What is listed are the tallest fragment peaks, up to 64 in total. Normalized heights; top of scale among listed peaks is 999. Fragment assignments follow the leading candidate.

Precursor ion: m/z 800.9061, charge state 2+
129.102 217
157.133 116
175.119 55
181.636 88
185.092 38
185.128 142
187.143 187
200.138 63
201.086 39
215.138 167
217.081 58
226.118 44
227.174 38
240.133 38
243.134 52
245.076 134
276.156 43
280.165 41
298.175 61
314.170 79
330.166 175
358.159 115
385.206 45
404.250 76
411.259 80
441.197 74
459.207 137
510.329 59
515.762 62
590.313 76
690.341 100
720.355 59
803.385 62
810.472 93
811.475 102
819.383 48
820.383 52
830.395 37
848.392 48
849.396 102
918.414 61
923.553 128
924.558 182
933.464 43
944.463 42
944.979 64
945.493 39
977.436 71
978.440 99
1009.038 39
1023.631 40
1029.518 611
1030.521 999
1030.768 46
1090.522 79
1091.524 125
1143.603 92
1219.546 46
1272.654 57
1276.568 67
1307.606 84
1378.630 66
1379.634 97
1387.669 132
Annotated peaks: 175.119 y1; 690.341 y6; 819.383 y7; 1029.518 y9; 215.138 b2; 330.166 b3; 459.207 b4; 441.197 b4-H2O; 187.143 a2; 314.170 int(LEA); 358.159 int(LDE)
Top hit: TLDELPLEAESVER
Match probability: 0.99
Chemical formula: C68H113N17O27
Calculated mass: 1599.7992 Da
Share of listed intensity explained: 26%
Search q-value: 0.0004
Observed mass: 1599.798 Da
Stretches of unproven order: T1-L2, P6-L7, A9-E13

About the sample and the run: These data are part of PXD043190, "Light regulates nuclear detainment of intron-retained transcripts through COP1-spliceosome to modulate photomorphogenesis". The sample derives from Arabidopsis thaliana. Sample details: genotype: DCS2 overexpression (YFP tag); treatment: immunoprecipitation bait DCS2 (YFP tag). The digest was prepared with trypsin. Measured on Orbitrap Fusion (HCD).